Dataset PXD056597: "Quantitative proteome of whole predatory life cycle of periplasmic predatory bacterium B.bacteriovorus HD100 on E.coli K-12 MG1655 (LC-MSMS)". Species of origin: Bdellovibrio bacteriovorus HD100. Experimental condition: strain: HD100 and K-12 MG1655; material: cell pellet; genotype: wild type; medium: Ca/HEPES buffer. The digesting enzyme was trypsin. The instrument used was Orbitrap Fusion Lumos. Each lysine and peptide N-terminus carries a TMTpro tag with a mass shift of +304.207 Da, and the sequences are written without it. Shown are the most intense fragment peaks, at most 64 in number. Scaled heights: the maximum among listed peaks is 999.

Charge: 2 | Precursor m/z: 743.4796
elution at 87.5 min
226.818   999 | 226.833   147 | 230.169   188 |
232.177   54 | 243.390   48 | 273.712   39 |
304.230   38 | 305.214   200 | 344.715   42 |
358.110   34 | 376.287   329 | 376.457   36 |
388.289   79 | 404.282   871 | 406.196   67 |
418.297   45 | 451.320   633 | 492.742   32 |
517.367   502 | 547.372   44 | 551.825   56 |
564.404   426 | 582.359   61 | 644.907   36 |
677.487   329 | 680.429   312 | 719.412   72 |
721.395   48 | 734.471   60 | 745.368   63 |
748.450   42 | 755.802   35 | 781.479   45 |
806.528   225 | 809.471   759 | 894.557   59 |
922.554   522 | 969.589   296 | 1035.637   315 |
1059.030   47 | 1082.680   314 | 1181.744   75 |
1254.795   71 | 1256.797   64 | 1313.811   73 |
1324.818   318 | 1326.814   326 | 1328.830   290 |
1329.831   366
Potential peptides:
  VLYEILK [99%]
Chemical formula: C59[13C]14H122N10[15N]4O17; Bonds covered: 6 of 6; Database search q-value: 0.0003; Source protein: Putative helicase/SNF2 family domain protein (Bd1666, Q6MMG5); Location: 631-637; Observed mass: 1484.945 Da
Ions assigned:
226.818   999 n/a | 226.833   147 n/a | 230.169   188 n/a |
232.177   54 n/a | 243.390   48 n/a | 273.712   39 n/a |
304.230   38 n/a | 305.214   200 cleaved tag | 344.715   42 n/a |
358.110   34 n/a | 376.287   329 a1 | 376.457   36 n/a |
388.289   79 n/a | 404.282   871 b1 | 406.196   67 LYE internal |
418.297   45 n/a | 451.320   633 y1 | 492.742   32 n/a |
517.367   502 b2 | 547.372   44 y2-17 | 551.825   56 n/a |
564.404   426 y2 | 582.359   61 n/a | 644.907   36 n/a |
677.487   329 y3 | 680.429   312 b3 | 719.412   72 n/a |
721.395   48 n/a | 734.471   60 prec-18^2 | 745.368   63 n/a |
748.450   42 n/a | 755.802   35 n/a | 781.479   45 a4 |
806.528   225 y4 | 809.471   759 b4 | 894.557   59 a5 |
922.554   522 b5 | 969.589   296 y5 | 1035.637   315 b6 |
1059.030   47 n/a | 1082.680   314 y6 | 1181.744   75 n/a |
1254.795   71 n/a | 1256.797   64 n/a | 1313.811   73 n/a |
1324.818   318 n/a | 1326.814   326 n/a | 1328.830   290 n/a |
1329.831   366 n/a